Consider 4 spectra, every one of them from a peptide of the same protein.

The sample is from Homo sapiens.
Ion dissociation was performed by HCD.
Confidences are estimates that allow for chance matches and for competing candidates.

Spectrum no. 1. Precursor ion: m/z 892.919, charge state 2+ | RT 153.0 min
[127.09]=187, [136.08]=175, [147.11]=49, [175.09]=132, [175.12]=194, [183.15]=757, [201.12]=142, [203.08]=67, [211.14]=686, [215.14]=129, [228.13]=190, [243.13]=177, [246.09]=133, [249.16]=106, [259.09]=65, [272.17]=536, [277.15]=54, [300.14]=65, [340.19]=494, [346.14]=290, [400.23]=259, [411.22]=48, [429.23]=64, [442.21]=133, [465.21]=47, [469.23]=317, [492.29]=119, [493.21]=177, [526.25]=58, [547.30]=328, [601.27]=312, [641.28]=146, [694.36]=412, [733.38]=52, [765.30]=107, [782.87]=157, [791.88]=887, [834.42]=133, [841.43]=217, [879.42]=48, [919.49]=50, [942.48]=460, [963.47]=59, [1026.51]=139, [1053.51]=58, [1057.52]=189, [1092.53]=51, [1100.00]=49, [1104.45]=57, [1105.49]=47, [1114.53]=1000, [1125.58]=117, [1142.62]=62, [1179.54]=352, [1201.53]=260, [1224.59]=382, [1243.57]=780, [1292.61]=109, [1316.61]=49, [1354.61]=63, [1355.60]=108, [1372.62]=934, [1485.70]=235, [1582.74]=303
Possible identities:
  AMPLEEGDTFFFQPR 99%
Labelled peaks:
[127.09]=187 "n/a", [136.08]=175 "n/a", [147.11]=49 "n/a", [175.09]=132 "a2", [175.12]=194 "y1", [183.15]=757 "internal-PL-CO", [201.12]=142 "n/a", [203.08]=67 "b2", [211.14]=686 "internal-PL", [215.14]=129 "internal-LE-CO", [228.13]=190 "n/a", [243.13]=177 "internal-LE", [246.09]=133 "n/a", [249.16]=106 "n/a", [259.09]=65 "internal-EE", [272.17]=536 "y2", [277.15]=54 "n/a", [300.14]=65 "b3", [340.19]=494 "internal-PLE", [346.14]=290 "n/a", [400.23]=259 "y3", [411.22]=48 "n/a", [429.23]=64 "n/a", [442.21]=133 "n/a", [465.21]=47 "n/a", [469.23]=317 "internal-PLEE", [492.29]=119 "n/a", [493.21]=177 "n/a", [526.25]=58 "internal-PLEEG", [547.30]=328 "y4", [601.27]=312 "n/a", [641.28]=146 "internal-PLEEGD", [694.36]=412 "y5", [733.38]=52 "n/a", [765.30]=107 "n/a", [782.87]=157 "y13-H2O++", [791.88]=887 "y13++", [834.42]=133 "n/a", [841.43]=217 "y6", [879.42]=48 "n/a", [919.49]=50 "n/a", [942.48]=460 "y7", [963.47]=59 "n/a", [1026.51]=139 "n/a", [1053.51]=58 "n/a", [1057.52]=189 "y8", [1092.53]=51 "n/a", [1100.00]=49 "n/a", [1104.45]=57 "n/a", [1105.49]=47 "n/a", [1114.53]=1000 "y9", [1125.58]=117 "n/a", [1142.62]=62 "n/a", [1179.54]=352 "n/a", [1201.53]=260 "n/a", [1224.59]=382 "n/a", [1243.57]=780 "y10", [1292.61]=109 "n/a", [1316.61]=49 "n/a", [1354.61]=63 "y11-H2O", [1355.60]=108 "n/a", [1372.62]=934 "y11", [1485.70]=235 "y12", [1582.74]=303 "y13"

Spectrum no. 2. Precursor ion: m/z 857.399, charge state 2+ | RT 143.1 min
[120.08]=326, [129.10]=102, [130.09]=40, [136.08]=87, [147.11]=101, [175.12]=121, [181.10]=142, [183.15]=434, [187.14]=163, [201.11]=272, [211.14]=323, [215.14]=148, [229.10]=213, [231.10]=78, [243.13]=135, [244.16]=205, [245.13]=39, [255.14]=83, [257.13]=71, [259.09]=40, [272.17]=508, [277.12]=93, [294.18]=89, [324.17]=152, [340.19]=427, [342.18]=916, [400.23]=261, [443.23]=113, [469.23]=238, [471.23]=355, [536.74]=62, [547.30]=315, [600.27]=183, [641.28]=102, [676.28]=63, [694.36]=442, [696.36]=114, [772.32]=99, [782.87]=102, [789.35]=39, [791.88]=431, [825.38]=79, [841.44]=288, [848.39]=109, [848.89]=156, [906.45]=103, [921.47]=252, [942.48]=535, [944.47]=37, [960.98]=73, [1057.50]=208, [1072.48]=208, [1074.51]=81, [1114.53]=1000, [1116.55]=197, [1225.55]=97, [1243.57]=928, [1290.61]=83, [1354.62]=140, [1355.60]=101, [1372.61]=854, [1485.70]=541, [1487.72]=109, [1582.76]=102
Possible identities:
  MPLEEGDTFFFQPR 99%
Labelled peaks:
[120.08]=326 "immonium F", [129.10]=102 "n/a", [130.09]=40 "n/a", [136.08]=87 "n/a", [147.11]=101 "n/a", [175.12]=121 "y1", [181.10]=142 "n/a", [183.15]=434 "internal-PL-CO", [187.14]=163 "n/a", [201.11]=272 "a2", [211.14]=323 "internal-PL", [215.14]=148 "internal-LE-CO", [229.10]=213 "b2", [231.10]=78 "internal-EE-CO", [243.13]=135 "internal-LE", [244.16]=205 "n/a", [245.13]=39 "n/a", [255.14]=83 "y2-NH3", [257.13]=71 "n/a", [259.09]=40 "internal-EE", [272.17]=508 "y2", [277.12]=93 "n/a", [294.18]=89 "n/a", [324.17]=152 "b3-H2O", [340.19]=427 "internal-PLE", [342.18]=916 "b3", [400.23]=261 "y3", [443.23]=113 "a4", [469.23]=238 "internal-PLEE", [471.23]=355 "b4", [536.74]=62 "n/a", [547.30]=315 "y4", [600.27]=183 "b5", [641.28]=102 "internal-PLEEGD", [676.28]=63 "n/a", [694.36]=442 "y5", [696.36]=114 "n/a", [772.32]=99 "b7", [782.87]=102 "y13-H2O++", [789.35]=39 "n/a", [791.88]=431 "y13++", [825.38]=79 "n/a", [841.44]=288 "y6", [848.39]=109 "precursor-H2O++", [848.89]=156 "precursor-NH3++", [906.45]=103 "n/a", [921.47]=252 "n/a", [942.48]=535 "y7", [944.47]=37 "n/a", [960.98]=73 "n/a", [1057.50]=208 "y8", [1072.48]=208 "n/a", [1074.51]=81 "n/a", [1114.53]=1000 "y9", [1116.55]=197 "n/a", [1225.55]=97 "y10-H2O", [1243.57]=928 "y10", [1290.61]=83 "n/a", [1354.62]=140 "n/a", [1355.60]=101 "n/a", [1372.61]=854 "y11", [1485.70]=541 "y12", [1487.72]=109 "n/a", [1582.76]=102 "y13"

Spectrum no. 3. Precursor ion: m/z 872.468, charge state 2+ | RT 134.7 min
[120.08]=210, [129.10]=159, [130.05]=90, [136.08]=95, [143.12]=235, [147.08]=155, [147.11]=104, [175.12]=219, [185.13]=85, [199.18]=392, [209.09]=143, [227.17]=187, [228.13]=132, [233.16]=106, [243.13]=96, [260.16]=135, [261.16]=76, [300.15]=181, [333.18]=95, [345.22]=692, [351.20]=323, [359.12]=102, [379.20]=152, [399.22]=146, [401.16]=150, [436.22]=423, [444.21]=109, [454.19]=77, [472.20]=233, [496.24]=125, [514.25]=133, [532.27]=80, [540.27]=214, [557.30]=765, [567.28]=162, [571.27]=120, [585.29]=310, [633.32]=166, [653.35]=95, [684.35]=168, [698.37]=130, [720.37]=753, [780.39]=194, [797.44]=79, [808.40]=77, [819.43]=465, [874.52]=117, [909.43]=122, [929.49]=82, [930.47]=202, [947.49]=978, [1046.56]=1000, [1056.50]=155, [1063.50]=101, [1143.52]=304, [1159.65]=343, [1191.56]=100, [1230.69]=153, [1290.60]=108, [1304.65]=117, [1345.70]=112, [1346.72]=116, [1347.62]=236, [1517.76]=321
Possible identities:
  LLGDDALVQVYPDGIR 99%
Labelled peaks:
[120.08]=210 "n/a", [129.10]=159 "n/a", [130.05]=90 "n/a", [136.08]=95 "immonium Y", [143.12]=235 "n/a", [147.08]=155 "n/a", [147.11]=104 "n/a", [175.12]=219 "y1", [185.13]=85 "internal-AL", [199.18]=392 "a2", [209.09]=143 "n/a", [227.17]=187 "b2", [228.13]=132 "internal-VQ", [233.16]=106 "n/a", [243.13]=96 "n/a", [260.16]=135 "n/a", [261.16]=76 "n/a", [300.15]=181 "internal-DAL", [333.18]=95 "n/a", [345.22]=692 "y3", [351.20]=323 "n/a", [359.12]=102 "internal-GDDA", [379.20]=152 "n/a", [399.22]=146 "b4", [401.16]=150 "internal-LGDD", [436.22]=423 "n/a", [444.21]=109 "n/a", [454.19]=77 "n/a", [472.20]=233 "n/a", [496.24]=125 "b5-H2O", [514.25]=133 "b5", [532.27]=80 "n/a", [540.27]=214 "n/a", [557.30]=765 "y5", [567.28]=162 "b6-H2O", [571.27]=120 "n/a", [585.29]=310 "b6", [633.32]=166 "n/a", [653.35]=95 "n/a", [684.35]=168 "n/a", [698.37]=130 "b7", [720.37]=753 "y6", [780.39]=194 "n/a", [797.44]=79 "b8", [808.40]=77 "n/a", [819.43]=465 "y7", [874.52]=117 "n/a", [909.43]=122 "n/a", [929.49]=82 "y8-H2O", [930.47]=202 "y8-NH3", [947.49]=978 "y8", [1046.56]=1000 "y9", [1056.50]=155 "n/a", [1063.50]=101 "n/a", [1143.52]=304 "n/a", [1159.65]=343 "y10", [1191.56]=100 "n/a", [1230.69]=153 "y11", [1290.60]=108 "n/a", [1304.65]=117 "n/a", [1345.70]=112 "y12", [1346.72]=116 "y12 isotope", [1347.62]=236 "n/a", [1517.76]=321 "y14"

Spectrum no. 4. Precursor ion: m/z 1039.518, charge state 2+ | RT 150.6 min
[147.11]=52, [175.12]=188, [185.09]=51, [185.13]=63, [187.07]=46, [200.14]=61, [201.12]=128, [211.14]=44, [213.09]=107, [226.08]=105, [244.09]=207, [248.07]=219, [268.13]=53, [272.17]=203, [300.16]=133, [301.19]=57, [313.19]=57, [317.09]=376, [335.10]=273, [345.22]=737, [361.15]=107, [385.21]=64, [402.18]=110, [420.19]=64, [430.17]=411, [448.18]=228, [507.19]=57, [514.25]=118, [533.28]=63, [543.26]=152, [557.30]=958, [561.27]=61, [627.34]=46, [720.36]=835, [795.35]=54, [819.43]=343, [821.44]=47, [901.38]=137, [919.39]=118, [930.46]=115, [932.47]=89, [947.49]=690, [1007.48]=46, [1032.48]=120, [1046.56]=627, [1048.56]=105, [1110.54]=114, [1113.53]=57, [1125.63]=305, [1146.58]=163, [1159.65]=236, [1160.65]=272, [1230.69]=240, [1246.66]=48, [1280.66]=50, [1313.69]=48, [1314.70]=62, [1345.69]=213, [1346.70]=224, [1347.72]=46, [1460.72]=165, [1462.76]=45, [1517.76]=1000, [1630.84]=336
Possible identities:
  SC[+57.0215]SLLGDDALVQVYPDGIR 99%
Labelled peaks:
[147.11]=52 "n/a", [175.12]=188 "y1", [185.09]=51 "internal-PD-CO", [185.13]=63 "internal-AL", [187.07]=46 "internal-DA", [200.14]=61 "n/a", [201.12]=128 "internal-SL", [211.14]=44 "n/a", [213.09]=107 "internal-PD", [226.08]=105 "n/a", [244.09]=207 "n/a", [248.07]=219 "b2", [268.13]=53 "n/a", [272.17]=203 "n/a", [300.16]=133 "internal-DAL", [301.19]=57 "n/a", [313.19]=57 "n/a", [317.09]=376 "b3-H2O", [335.10]=273 "b3", [345.22]=737 "y3", [361.15]=107 "internal-C[+57.0215]SL", [385.21]=64 "n/a", [402.18]=110 "n/a", [420.19]=64 "a4", [430.17]=411 "b4-H2O", [448.18]=228 "b4", [507.19]=57 "n/a", [514.25]=118 "n/a", [533.28]=63 "a5", [543.26]=152 "b5-H2O", [557.30]=958 "y5", [561.27]=61 "b5", [627.34]=46 "n/a", [720.36]=835 "y6", [795.35]=54 "n/a", [819.43]=343 "y7", [821.44]=47 "n/a", [901.38]=137 "b9-H2O", [919.39]=118 "b9", [930.46]=115 "y8-NH3", [932.47]=89 "n/a", [947.49]=690 "y8", [1007.48]=46 "n/a", [1032.48]=120 "n/a", [1046.56]=627 "y9", [1048.56]=105 "n/a", [1110.54]=114 "n/a", [1113.53]=57 "b11-H2O", [1125.63]=305 "n/a", [1146.58]=163 "n/a", [1159.65]=236 "y10", [1160.65]=272 "y10 isotope", [1230.69]=240 "y11", [1246.66]=48 "n/a", [1280.66]=50 "n/a", [1313.69]=48 "n/a", [1314.70]=62 "n/a", [1345.69]=213 "y12", [1346.70]=224 "y12 isotope", [1347.72]=46 "n/a", [1460.72]=165 "y13", [1462.76]=45 "n/a", [1517.76]=1000 "y14", [1630.84]=336 "y15"

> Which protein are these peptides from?
Splicing factor 3B subunit 3 (SF3B3, Q15393).

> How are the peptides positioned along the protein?
AMPLEEGDTFFFQPR (376-390), MPLEEGDTFFFQPR (377-390), SCSLLGDDALVQVYPDGIR (507-525), LLGDDALVQVYPDGIR (510-525).

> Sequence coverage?
The peptides cover 34 of the 1217 residues, i.e. 3%.